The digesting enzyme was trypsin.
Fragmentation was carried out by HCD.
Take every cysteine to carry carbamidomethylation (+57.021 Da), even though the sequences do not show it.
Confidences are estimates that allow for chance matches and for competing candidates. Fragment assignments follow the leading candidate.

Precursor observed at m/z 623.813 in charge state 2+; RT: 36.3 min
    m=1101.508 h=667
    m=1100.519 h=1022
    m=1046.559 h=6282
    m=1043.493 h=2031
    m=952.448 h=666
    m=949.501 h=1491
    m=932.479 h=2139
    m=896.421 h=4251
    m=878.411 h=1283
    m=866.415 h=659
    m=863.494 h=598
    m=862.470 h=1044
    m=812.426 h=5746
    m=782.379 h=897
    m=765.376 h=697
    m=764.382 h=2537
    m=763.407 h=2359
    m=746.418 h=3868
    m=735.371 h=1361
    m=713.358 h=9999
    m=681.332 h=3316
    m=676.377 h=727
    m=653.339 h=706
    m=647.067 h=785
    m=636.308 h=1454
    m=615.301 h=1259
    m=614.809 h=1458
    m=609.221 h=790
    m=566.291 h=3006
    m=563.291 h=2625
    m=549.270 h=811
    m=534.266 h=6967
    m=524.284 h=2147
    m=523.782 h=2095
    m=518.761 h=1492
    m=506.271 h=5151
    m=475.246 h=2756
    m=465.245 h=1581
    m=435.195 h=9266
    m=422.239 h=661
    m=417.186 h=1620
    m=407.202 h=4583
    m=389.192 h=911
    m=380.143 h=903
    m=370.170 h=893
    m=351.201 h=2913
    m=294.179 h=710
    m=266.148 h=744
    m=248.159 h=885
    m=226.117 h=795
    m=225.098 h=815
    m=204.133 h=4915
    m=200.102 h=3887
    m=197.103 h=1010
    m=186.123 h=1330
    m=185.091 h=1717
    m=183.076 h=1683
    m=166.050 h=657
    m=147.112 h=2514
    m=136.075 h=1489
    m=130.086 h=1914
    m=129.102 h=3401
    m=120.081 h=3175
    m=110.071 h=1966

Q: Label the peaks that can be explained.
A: 110.071: immonium H; 120.081: immonium F; 129.102: y(1)-H2O; 130.086: y(1)-NH3; 147.112: y(1); 186.123: y(2)-H2O; 197.103: int. SH-CO; 204.133: y(2); 225.098: int. SH; 351.201: y(3); 407.202: a(4); 417.186: b(4)-H2O; 435.195: b(4); 465.245: y(4); 475.246: y(8)++; 506.271: a(5); 518.761: y(9)++; 534.266: b(5); 549.270: y(5)-NH3; 566.291: y(5); 614.809: parent-H2O++; 615.301: parent-NH3++; 653.339: a(6); 681.332: b(6); 713.358: y(6); 782.379: b(7); 812.426: y(7); 878.411: b(8)-H2O; 896.421: b(8); 1043.493: b(9); 1100.519: b(10)

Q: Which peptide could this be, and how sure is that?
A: (pyro)-QVSHVFTNFGK
Confidence: 99%

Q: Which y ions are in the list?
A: y1, y2, y3, y4, y5, y6, y7, y8 and y9.

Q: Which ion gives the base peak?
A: m/z 713.358, ion y(6), the last 6 residues (FTNFGK), charge 1+.

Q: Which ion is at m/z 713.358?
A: The identity of the m/z 713.358 peak is y(6): the last 6 residues (FTNFGK), charge 1+.